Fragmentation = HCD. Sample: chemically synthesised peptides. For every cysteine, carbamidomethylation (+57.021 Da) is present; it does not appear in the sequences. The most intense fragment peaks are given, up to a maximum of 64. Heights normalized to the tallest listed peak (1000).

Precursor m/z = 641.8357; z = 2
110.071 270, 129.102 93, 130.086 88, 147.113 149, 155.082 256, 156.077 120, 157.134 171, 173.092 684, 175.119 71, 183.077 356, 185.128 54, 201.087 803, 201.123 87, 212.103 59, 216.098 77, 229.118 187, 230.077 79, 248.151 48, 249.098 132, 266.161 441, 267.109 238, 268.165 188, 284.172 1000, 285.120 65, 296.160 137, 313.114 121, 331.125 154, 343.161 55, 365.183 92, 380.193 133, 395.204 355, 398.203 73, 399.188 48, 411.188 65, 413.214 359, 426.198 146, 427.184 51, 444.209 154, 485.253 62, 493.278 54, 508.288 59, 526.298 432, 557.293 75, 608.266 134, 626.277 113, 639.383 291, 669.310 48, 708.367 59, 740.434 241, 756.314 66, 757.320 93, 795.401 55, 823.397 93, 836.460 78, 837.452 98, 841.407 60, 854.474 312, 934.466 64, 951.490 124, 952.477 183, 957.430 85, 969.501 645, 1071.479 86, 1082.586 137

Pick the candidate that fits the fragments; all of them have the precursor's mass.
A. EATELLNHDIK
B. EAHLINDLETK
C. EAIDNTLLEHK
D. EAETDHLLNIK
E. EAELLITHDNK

Option C.

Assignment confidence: firm, 99%
Fragment annotation:
110.07 immonium H
129.10 y1-H2O
130.09 y1-NH3
147.11 y1
157.13 internal AI-CO
173.09 a2
183.08 b2-H2O
185.13 internal AI
201.09 b2
201.12 internal ID-CO
216.10 internal NT
229.12 internal ID
230.08 internal DN
249.10 internal EH-H2O
266.16 y2-H2O
267.11 internal EH
284.17 y2
296.16 b3-H2O
313.11 internal DNT-H2O
331.13 internal DNT
343.16 internal IDN
380.19 internal LEH
395.20 y3-H2O
411.19 b4-H2O
413.21 y3
444.21 internal IDNT
485.25 y8²⁺
493.28 internal LLEH
508.29 y4-H2O
526.30 y4
626.28 b6-H2O
639.38 y5
740.43 y6
836.46 y7-H2O
837.45 y7-NH3
854.47 y7
951.49 y8-H2O
952.48 y8-NH3
969.50 y8
1082.59 y9